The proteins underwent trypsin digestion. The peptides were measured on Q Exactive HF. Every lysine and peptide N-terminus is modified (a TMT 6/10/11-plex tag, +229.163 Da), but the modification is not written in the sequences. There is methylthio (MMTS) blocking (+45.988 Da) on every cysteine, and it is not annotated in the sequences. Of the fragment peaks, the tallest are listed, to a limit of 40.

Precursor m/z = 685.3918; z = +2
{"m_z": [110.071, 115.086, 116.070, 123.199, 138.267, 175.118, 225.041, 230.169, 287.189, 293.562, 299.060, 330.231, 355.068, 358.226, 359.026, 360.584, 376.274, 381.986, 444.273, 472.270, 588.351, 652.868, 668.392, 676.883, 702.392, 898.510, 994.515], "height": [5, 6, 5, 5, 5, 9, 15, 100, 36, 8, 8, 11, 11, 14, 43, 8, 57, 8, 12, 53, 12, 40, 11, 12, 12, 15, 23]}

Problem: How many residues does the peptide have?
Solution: The peptide has 9 residues.

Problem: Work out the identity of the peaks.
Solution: 230.17: tag ion, 287.19: b1, 330.23: a2, 358.23: b2, 376.27: y1, 444.27: a3, 472.27: b3, 588.35: y3, 668.39: b5, 676.88: prec-NH3 2+, 702.39: y4, 898.51: y6, 994.52: b8

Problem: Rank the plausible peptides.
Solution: GANPVNPDK
Conf.: 99%
Close rivals: nothing close

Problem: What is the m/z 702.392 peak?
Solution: Peak at m/z 702.392, assigned y4: the last 4 residues (NPDK), charge 1+.

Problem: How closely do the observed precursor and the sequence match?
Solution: Error -5.6 ppm vs. calculated m/z 685.3956.